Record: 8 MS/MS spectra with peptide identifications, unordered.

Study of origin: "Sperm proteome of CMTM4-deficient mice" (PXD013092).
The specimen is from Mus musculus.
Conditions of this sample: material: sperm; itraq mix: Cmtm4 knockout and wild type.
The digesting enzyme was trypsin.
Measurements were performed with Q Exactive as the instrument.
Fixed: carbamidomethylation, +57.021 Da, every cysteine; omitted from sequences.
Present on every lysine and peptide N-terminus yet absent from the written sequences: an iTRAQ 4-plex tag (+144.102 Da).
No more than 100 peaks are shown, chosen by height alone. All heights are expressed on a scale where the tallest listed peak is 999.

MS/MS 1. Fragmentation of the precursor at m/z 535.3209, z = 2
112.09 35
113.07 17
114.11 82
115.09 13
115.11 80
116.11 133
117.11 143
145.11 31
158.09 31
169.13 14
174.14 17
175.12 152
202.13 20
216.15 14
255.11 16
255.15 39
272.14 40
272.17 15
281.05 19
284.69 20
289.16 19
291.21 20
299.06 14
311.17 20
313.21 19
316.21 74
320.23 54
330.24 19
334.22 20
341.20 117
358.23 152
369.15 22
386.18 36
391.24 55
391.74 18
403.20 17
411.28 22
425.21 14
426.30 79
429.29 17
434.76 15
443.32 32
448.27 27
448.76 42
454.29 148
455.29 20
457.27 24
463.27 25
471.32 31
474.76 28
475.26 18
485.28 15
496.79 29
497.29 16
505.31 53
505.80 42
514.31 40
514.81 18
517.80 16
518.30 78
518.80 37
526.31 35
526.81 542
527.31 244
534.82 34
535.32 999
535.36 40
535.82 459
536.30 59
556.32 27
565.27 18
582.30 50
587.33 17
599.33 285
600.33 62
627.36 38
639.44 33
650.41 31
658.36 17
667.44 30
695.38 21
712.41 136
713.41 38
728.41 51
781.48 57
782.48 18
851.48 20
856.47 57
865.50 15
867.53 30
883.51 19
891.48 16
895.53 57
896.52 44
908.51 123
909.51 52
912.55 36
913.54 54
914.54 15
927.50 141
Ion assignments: 175.12 (y1 +R), 289.16 (y2 +N), 403.20 (y3 +N), 599.33 (y5 +PV), 712.41 (y6 +I), 434.76 (y7^2+ +R), 202.13 (b1 +G), 358.23 (b2 +R), 471.32 (b3 +I), 284.69 (b4^2+ +P), 667.44 (b5 +V), 334.22 (b5^2+), 781.48 (b6 +N), 391.24 (b6^2+), 895.53 (b7 +N), 448.27 (b7^2+), 158.09 (y1-NH3), 272.14 (y2-NH3), 386.18 (y3-NH3), 582.30 (y5-NH3), 695.38 (y6-NH3), 851.48 (y7-NH3), 341.20 (b2-NH3), 454.29 (b3-NH3), 650.41 (b5-NH3), 174.14 (a1), 330.24 (a2), 443.32 (a3), 639.44 (a5), 867.53 (a7), 526.31 (prec-H2O^2+), 526.81 (prec-NH3^2+), 535.32 (prec^2+), 311.17 (int PVN), 425.21 (int PVNN), 112.09 (immonium R-NH3), 145.11 (whole tag), 114.11 (reporter ion), 115.11 (reporter ion), 116.11 (reporter ion), 117.11 (reporter ion), 391.74 (b6^2+ 13C), 455.29 (b3-NH3 13C), 527.31 (prec-NH3^2+ 13C), 535.82 (prec^2+ 13C), 600.33 (y5 13C), 713.41 (y6 13C), 782.48 (b6 13C)
Possible identities:
#1 GRIPVNNR, probability 99%
Calculated mass: 1068.6274 Da
Residues the ladder does not order: none

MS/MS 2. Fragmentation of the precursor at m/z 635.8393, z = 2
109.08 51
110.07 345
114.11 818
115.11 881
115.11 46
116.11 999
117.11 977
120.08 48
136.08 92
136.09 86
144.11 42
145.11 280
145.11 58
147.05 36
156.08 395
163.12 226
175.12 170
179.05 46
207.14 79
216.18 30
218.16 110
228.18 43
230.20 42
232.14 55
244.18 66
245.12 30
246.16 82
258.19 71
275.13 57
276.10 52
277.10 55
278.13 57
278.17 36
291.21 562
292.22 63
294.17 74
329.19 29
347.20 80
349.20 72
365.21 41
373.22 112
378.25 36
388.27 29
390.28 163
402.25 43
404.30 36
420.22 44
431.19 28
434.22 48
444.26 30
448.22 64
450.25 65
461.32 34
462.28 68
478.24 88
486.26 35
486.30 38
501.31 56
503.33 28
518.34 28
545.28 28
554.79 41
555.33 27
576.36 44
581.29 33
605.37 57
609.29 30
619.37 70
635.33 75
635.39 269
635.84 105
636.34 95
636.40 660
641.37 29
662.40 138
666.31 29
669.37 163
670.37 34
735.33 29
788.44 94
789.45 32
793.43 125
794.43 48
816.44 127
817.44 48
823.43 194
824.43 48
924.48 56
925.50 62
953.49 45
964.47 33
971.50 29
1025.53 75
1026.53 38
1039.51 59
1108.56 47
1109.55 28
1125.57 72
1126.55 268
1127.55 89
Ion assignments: 291.21 (y1 +K), 390.28 (y2 +V), 518.34 (y3 +Q), 605.37 (y4 +S), 662.40 (y5 +G), 793.43 (y6 +M), 924.48 (y7 +M), 1025.53 (y8 +T), 246.16 (b1 +T), 347.20 (b2 +T), 478.24 (b3 +M), 609.29 (b4 +M), 666.31 (b5 +G), 501.31 (y3-NH3), 329.19 (b2-H2O), 735.33 (b6-H2O), 218.16 (a1), 450.25 (a3), 581.29 (a4), 635.84 (prec^2+), 276.10 (int MGS), 145.11 (whole tag), 114.11 (reporter ion), 115.11 (reporter ion), 115.11 (reporter ion), 116.11 (reporter ion), 117.11 (reporter ion), 292.22 (y1 13C), 636.34 (prec^2+ 13C), 794.43 (y6 13C), 1026.53 (y8 13C)
Possible identities:
#1 TTMMGSQVK, probability 99%
Calculated mass: 1269.6665 Da
Residues the ladder does not order: none

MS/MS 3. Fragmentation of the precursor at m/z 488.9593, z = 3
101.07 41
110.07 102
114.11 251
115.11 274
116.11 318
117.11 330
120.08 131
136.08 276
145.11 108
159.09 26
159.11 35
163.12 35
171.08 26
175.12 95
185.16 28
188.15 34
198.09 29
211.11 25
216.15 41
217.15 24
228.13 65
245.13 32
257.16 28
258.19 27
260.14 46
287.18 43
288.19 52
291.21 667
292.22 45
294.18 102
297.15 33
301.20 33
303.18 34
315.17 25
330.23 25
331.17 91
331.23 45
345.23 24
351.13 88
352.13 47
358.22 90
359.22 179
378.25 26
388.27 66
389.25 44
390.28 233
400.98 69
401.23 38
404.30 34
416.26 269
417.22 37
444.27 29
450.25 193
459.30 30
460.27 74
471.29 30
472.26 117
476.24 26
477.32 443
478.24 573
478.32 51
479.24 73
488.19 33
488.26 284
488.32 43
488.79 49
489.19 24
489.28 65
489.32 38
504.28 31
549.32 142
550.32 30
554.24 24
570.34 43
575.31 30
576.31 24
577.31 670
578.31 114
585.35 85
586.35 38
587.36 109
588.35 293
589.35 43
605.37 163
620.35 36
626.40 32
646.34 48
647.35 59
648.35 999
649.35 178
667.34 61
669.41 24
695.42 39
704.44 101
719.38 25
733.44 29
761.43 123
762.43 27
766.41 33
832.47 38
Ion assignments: 291.21 (y1 +K), 390.28 (y2 +V), 477.32 (y3 +S), 605.37 (y4 +Q), 704.44 (y5 +V), 260.14 (b1 +D), 331.17 (b2 +A), 478.24 (b3 +F), 577.31 (b4 +V), 648.35 (b5 +A), 761.43 (b6 +I), 459.30 (y3-H2O), 587.36 (y4-H2O), 588.35 (y4-NH3), 294.18 (y4-H2O^2+), 303.18 (a2), 450.25 (a3), 549.32 (a4), 620.35 (a5), 733.44 (a6), 228.13 (int VQ), 297.15 (int VQS-H2O), 315.17 (int VQS), 101.07 (immonium Q), 120.08 (immonium F), 145.11 (whole tag), 114.11 (reporter ion), 115.11 (reporter ion), 116.11 (reporter ion), 117.11 (reporter ion), 292.22 (y1 13C), 478.32 (y3 13C), 479.24 (b3 13C), 550.32 (a4 13C), 578.31 (b4 13C), 589.35 (y4-NH3 13C), 649.35 (b5 13C), 762.43 (b6 13C)
Possible identities:
#1 DAFVAIVQSVK, probability 99%
Calculated mass: 1463.8591 Da
Residues the ladder does not order: none

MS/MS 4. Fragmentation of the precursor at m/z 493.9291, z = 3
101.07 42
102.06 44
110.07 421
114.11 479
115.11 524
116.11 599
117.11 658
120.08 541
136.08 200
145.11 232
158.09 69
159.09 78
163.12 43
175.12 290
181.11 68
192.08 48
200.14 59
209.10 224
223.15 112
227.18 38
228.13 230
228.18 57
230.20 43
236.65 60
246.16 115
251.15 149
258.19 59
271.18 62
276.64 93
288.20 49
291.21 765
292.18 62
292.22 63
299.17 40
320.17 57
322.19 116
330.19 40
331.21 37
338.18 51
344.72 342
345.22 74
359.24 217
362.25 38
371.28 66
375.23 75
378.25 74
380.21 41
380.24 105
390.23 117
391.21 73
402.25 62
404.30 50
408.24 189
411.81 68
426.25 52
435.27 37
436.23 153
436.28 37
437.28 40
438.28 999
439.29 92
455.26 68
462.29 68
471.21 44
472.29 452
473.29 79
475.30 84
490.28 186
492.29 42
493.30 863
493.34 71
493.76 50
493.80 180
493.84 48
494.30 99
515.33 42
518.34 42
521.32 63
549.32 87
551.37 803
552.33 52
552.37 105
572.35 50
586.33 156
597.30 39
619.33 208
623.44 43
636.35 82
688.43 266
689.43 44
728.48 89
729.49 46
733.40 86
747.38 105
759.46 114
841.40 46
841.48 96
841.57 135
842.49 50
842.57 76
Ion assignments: 175.12 (y1 +R), 288.20 (y2 +L), 375.23 (y3 +S), 472.29 (y4 +P), 236.65 (y4^2+), 586.33 (y5 +N), 733.40 (y6 +F), 246.16 (b1 +T), 359.24 (b2 +I), 490.28 (b3 +M), 619.33 (b4 +E), 747.38 (b5 +Q), 158.09 (y1-NH3), 271.18 (y2-NH3), 455.26 (y4-NH3), 228.13 (y4-NH3^2+), 462.29 (a3), 101.07 (immonium Q), 102.06 (immonium E), 120.08 (immonium F), 145.11 (whole tag), 114.11 (reporter ion), 115.11 (reporter ion), 116.11 (reporter ion), 117.11 (reporter ion), 473.29 (y4 13C)
Possible identities:
#1 TIMEQFNPSLR, probability 99%
Calculated mass: 1478.7673 Da
Residues the ladder does not order: none

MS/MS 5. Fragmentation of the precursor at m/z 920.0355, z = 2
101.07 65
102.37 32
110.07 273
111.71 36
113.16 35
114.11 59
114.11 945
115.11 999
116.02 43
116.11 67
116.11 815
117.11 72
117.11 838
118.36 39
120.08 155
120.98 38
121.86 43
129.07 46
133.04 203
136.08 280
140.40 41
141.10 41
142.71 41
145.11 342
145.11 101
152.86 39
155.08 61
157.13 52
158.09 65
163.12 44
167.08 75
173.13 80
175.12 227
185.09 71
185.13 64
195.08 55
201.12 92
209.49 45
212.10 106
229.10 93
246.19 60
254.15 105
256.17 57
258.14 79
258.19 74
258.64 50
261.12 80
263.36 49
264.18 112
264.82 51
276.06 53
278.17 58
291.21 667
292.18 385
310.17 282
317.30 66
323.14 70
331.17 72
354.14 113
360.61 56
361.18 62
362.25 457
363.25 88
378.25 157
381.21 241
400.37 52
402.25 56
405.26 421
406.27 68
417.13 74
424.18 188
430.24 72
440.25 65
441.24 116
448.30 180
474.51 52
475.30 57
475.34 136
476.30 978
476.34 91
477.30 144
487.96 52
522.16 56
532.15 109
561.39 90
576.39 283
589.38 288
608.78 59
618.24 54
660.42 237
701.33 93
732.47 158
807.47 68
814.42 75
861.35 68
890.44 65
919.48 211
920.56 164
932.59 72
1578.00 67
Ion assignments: 291.21 (y1 +K), 362.25 (y2 +A), 475.34 (y3 +I), 576.39 (y4 +T), 732.47 (y6 +GV), 932.59 (y8 +SL), 292.18 (b1 +F), 405.26 (b2 +L), 476.30 (b3 +A), 589.38 (b4 +L), 660.42 (b5 +A), 264.18 (a1), 448.30 (a3), 561.39 (a4), 157.13 (int LA-CO), 173.13 (int SL-CO), 185.13 (int LA), 201.12 (int SL), 256.17 (int ALA), 258.14 (int SLG), 120.08 (immonium F), 133.04 (immonium C(cam)), 114.11 (reporter ion), 114.11 (reporter ion), 115.11 (reporter ion), 116.11 (reporter ion), 116.11 (reporter ion), 117.11 (reporter ion), 117.11 (reporter ion), 363.25 (y2 13C), 406.27 (b2 13C), 477.30 (b3 13C)
Possible identities:
#1 FLALACSSLGVTIAK, probability 99%
Calculated mass: 1838.0579 Da
Residues the ladder does not order: C6-S7, S8-L9, G10-V11

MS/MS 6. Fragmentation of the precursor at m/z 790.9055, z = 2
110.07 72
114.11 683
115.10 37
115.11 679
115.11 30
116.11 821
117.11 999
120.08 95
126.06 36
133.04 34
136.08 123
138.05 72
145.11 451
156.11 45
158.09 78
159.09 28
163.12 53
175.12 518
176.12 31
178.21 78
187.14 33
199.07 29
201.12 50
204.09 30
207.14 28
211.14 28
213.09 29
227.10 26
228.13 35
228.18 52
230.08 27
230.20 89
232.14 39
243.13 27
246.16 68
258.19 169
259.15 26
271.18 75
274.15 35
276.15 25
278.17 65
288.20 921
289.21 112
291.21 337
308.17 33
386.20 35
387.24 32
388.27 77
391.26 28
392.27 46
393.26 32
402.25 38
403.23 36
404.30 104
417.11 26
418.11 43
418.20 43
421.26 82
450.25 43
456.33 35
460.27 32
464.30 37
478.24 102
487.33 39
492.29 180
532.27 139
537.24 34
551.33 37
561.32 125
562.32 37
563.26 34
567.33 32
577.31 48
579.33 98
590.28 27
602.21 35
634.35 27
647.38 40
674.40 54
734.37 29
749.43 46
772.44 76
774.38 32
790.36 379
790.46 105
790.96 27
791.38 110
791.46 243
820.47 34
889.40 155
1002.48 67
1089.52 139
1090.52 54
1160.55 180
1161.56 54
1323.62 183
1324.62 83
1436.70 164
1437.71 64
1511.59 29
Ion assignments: 175.12 (y1 +R), 288.20 (y2 +I), 403.23 (y3 +D), 532.27 (y4 +E), 889.40 (y8), 1002.48 (y9 +L), 1089.52 (y10 +S), 1160.55 (y11 +A), 1323.62 (y12 +Y), 258.19 (b1 +L), 421.26 (b2 +Y), 492.29 (b3 +A), 579.33 (b4 +S), 749.43 (b6 +LG), 820.47 (b7 +A), 158.09 (y1-NH3), 271.18 (y2-NH3), 386.20 (y3-NH3), 561.32 (b4-H2O), 674.40 (b5-H2O), 230.20 (a1), 393.26 (a2), 464.30 (a3), 551.33 (a4), 201.12 (int SL), 230.08 (int ND), 136.08 (immonium Y), 145.11 (whole tag), 114.11 (reporter ion), 115.10 (reporter ion), 115.11 (reporter ion), 115.11 (reporter ion), 116.11 (reporter ion), 117.11 (reporter ion), 176.12 (y1 13C), 289.21 (y2 13C), 562.32 (b4-H2O 13C), 1090.52 (y10 13C), 1161.56 (y11 13C), 1324.62 (y12 13C)
Possible identities:
#1 LYASLGANDEDIR, probability 99%
Calculated mass: 1579.7964 Da
Residues the ladder does not order: N8-D9

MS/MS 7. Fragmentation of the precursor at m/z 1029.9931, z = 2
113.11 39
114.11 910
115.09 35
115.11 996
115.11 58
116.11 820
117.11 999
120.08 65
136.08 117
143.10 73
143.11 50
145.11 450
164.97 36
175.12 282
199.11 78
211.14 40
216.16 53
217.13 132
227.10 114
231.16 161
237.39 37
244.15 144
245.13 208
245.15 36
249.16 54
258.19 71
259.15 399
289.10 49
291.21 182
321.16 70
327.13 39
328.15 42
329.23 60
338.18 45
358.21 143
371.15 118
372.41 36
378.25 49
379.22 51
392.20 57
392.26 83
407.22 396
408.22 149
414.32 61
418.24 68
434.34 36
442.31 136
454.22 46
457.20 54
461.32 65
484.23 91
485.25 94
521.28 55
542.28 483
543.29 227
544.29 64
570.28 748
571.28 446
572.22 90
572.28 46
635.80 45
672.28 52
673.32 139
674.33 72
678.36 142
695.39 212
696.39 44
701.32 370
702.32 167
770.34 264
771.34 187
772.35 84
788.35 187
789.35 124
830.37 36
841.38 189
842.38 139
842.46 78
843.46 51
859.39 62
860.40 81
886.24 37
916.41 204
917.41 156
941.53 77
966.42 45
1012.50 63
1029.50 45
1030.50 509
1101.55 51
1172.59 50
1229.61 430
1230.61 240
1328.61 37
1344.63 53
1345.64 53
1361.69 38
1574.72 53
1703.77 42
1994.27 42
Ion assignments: 175.12 (y1 +R), 338.18 (y2 +Y), 695.39 (y5 +PFL), 842.46 (y6 +F), 941.53 (y7 +V), 1101.55 (y8 +C), 1172.59 (y9 +A), 1229.61 (y10 +G), 1344.63 (y11 +D), 1574.72 (y13 +TE), 1703.77 (y14 +E), 259.15 (b1 +N), 485.25 (b3 +PE), 830.37 (b6 +TED), 321.16 (y2-NH3), 678.36 (y5-NH3), 231.16 (a1), 289.10 (int GAC), 328.15 (int PET), 358.21 (int PFL), 392.20 (int FPF), 457.20 (int PETE), 521.28 (int PFLY), 572.22 (int PETED), 120.08 (immonium F), 136.08 (immonium Y), 145.11 (whole tag), 114.11 (reporter ion), 115.11 (reporter ion), 115.11 (reporter ion), 116.11 (reporter ion), 117.11 (reporter ion), 696.39 (y5 13C), 843.46 (y6 13C), 1230.61 (y10 13C), 1345.64 (y11 13C)
Possible identities:
#1 NPETEDGACVFPFLYR, probability 99%
Calculated mass: 2057.9639 Da
Residues the ladder does not order: T4-E5, P12-L14

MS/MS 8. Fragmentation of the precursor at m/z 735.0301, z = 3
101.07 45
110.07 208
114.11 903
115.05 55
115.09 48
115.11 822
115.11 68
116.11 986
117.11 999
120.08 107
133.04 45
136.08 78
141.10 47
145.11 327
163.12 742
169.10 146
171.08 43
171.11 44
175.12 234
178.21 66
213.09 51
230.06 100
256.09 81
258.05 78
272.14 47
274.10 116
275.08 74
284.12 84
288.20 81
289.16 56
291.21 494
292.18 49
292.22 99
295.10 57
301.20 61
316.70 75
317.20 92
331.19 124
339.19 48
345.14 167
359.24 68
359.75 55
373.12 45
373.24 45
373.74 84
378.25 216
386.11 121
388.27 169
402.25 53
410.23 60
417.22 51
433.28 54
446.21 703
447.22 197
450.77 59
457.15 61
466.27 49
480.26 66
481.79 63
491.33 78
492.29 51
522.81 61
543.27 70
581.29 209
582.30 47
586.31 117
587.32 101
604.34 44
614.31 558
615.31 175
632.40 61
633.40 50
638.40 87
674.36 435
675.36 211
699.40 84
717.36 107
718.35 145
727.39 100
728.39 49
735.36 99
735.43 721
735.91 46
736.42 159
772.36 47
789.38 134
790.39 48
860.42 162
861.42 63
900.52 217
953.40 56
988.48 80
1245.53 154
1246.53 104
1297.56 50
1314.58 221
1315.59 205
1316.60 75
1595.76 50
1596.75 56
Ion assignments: 291.21 (y1 +K), 378.25 (y2 +S), 491.33 (y3 +I), 638.40 (y4 +F), 339.19 (b2 +GH), 410.23 (b3 +A), 581.29 (b5 +GN), 953.40 (b8 +PCD), 373.12 (int PCD), 110.07 (immonium H), 120.08 (immonium F), 133.04 (immonium C(cam)), 145.11 (whole tag), 114.11 (reporter ion), 115.11 (reporter ion), 115.11 (reporter ion), 116.11 (reporter ion), 117.11 (reporter ion), 292.22 (y1 13C), 582.30 (b5 13C)
Possible identities:
#1 GHAGNPCDPTDEGIFISK, probability 90%
Calculated mass: 2202.0619 Da
Residues the ladder does not order: G1-H2, G4-N5, P6-D8, P9-I14